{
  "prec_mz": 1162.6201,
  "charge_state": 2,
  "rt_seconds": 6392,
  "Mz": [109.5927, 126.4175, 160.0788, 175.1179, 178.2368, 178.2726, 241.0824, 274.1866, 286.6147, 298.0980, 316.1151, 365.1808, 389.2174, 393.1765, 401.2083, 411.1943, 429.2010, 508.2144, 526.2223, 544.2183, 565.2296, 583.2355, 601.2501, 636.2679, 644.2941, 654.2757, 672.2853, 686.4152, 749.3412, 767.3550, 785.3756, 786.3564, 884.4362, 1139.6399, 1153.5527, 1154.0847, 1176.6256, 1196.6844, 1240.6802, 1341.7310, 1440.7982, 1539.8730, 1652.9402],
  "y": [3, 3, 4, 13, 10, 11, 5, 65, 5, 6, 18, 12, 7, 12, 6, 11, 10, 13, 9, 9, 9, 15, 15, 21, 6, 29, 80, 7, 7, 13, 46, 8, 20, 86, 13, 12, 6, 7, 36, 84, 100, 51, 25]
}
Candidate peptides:
1. (ac)-ESGIDGALVVTTPQEVALLDVR [85%]
Modifications: acetylation on the N-terminus
Chemical formula: C101H170N26O36
Mass error: -0.6 ppm
Cleavages seen: 14 of 21
Order taken from the database: E1-G3, P13-V16, A17-L19
Annotated peaks:
- y13, 1440.80
- y10, 1139.64
- y12, 1341.73
- b7, 672.29
- y2, 274.19
- y14, 1539.87
- b8, 785.38
- y11, 1240.68
- b7-H2O, 654.28
- y15, 1652.94
- b9, 884.44
- b3, 316.12
- b6, 601.25
- b6-H2O, 583.24
- y1, 175.12
- b8-H2O, 767.36
- precursor-NH3^2, 1154.08
- b4-H2O, 411.19
- b4, 429.20
- b5-H2O, 526.22
- b5, 544.22
- y6, 686.42
- y3, 389.22
- b3-H2O, 298.10
- b2-H2O, 241.08

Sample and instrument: Experimental condition: organism: Saccharomyces cerevisiae. The protease here was trypsin. Fragmentation was carried out by HCD.